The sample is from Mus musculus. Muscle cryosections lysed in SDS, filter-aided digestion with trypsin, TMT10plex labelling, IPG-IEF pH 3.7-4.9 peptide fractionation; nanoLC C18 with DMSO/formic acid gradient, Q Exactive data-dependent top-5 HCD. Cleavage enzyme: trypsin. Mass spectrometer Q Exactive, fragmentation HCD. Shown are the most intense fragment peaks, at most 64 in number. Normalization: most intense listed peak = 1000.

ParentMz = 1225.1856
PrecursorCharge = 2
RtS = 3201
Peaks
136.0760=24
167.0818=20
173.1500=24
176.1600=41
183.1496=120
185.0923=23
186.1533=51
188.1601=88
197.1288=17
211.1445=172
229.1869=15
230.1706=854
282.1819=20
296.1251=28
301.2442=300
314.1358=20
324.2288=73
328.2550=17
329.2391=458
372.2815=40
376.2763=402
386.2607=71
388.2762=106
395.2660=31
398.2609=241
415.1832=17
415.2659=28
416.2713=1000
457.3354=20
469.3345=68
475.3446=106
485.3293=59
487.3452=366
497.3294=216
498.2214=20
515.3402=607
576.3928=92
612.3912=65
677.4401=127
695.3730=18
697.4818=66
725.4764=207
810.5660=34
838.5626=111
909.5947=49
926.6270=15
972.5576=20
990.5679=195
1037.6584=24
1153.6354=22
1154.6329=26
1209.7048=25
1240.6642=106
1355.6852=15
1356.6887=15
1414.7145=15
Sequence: [TMT6plex]-VSVPLIAQGN[Deamidated]SYPSETTVK[TMT6plex]
Confidence: 0.99
Lower-ranked matches: none in contention
Modified residues: a TMT 6/10/11-plex tag on the N-terminus, deamidation on N10 and a TMT 6/10/11-plex tag on K19 | Error: +2.0 ppm | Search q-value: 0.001 | Species: Mus musculus | Residues whose order the peaks leave open: P13-E15
What each peak is: immonium Y at 136.08 | int(PS-H2O) at 167.08 | int(PL-CO) at 183.15 | int(PS) at 185.09 | int(VP) at 197.13 | int(PL) at 211.14 | cleaved tag at 230.17 | int(PSE-H2O) at 296.13 | a1 at 301.24 | int(PSE) at 314.14 | int(PLI) at 324.23 | b1 at 329.24 | y1 at 376.28 | a2 at 388.28 | int(PLIA) at 395.27 | b2-H2O at 398.26 | int(PSET) at 415.18 | b2 at 416.27 | y2-H2O at 457.34 | y2 at 475.34 | a3 at 487.35 | b3-H2O at 497.33 | b3 at 515.34 | y3 at 576.39 | b4 at 612.39 | y4 at 677.44 | a5 at 697.48 | b5 at 725.48 | a6 at 810.57 | b6 at 838.56 | b7 at 909.59 | y7-H2O at 972.56 | y7 at 990.57 | b8 at 1037.66 | y8 at 1153.64 | y8 isotope at 1154.63 | b10 at 1209.70 | y9 at 1240.66 | y10 at 1355.69 | y10 isotope at 1356.69